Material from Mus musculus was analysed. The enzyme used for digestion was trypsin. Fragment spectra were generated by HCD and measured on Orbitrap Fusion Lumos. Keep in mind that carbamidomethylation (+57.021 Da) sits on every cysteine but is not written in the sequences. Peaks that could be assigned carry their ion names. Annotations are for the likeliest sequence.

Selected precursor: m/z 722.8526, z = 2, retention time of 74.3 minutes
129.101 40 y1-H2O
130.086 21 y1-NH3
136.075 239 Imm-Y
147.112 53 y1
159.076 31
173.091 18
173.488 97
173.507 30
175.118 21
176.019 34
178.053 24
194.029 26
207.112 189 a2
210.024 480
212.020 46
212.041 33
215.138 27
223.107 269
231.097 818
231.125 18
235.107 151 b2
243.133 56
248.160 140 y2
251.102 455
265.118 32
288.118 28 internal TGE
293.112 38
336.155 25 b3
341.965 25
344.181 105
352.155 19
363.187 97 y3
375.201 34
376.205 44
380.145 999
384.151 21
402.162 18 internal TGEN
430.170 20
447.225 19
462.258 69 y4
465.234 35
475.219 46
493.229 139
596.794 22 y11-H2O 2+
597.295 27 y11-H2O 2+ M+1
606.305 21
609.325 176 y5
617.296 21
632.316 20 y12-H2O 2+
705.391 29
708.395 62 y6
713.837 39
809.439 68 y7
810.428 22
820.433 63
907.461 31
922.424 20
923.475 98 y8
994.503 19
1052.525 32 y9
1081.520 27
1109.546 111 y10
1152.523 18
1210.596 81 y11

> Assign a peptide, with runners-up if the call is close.
YATGENTVFVDTK
ID confidence: 99%
Alternatives: none